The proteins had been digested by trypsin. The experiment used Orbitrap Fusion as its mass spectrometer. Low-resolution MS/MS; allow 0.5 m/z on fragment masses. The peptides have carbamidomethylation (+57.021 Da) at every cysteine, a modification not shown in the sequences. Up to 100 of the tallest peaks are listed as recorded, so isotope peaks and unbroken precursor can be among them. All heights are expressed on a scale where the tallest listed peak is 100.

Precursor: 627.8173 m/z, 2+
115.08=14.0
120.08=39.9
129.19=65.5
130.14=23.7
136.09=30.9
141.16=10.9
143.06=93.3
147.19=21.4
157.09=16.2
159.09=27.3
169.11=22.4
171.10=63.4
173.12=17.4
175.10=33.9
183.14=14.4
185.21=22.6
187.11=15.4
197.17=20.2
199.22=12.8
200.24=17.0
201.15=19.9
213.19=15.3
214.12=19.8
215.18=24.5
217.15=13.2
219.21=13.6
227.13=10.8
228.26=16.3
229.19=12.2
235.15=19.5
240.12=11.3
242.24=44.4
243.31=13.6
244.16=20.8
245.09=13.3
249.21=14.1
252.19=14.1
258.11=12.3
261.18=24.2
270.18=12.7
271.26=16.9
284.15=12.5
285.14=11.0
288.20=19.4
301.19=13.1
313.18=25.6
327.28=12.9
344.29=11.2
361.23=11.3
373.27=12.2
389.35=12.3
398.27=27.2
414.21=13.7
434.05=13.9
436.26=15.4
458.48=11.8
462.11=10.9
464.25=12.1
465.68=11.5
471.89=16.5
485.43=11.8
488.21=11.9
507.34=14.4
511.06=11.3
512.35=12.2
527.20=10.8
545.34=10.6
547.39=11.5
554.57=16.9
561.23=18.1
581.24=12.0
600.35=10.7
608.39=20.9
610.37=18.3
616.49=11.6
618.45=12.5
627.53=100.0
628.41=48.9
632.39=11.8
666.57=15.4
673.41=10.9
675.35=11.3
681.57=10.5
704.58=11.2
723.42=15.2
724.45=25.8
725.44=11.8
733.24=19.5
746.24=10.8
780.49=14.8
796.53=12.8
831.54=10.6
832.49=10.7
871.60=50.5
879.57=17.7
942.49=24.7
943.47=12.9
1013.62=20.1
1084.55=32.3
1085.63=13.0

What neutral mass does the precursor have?
Taking the proton mass 1.00728 off the m/z and then multiplying by 2 gives 1253.620 Da.

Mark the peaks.
147.19  y1 +K
261.18  y2 +N
398.27  y3 +H
561.23  y4 +Y
724.45  y5 +Y
871.60  y6 +F
436.26  y6^2
942.49  y7 +A
471.89  y7^2
1013.62  y8 +A
507.34  y8^2
1084.55  y9 +A
171.10  b2 +GI
242.24  b3 +A
313.18  b4 +A
129.19  y1-H2O
244.16  y2-NH3
143.06  a2
214.12  a3
120.08  F immonium
136.09  Y immonium
725.44  y5 isotope
943.47  y7 isotope
1085.63  y9 isotope

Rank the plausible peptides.
GIAAAFYYHNK, secure, 99%

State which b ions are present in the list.
b2, b3 and b4.

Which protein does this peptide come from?
Mannitol-1-phosphate 5-dehydrogenase (mtlD, P57634), residues 326 to 336.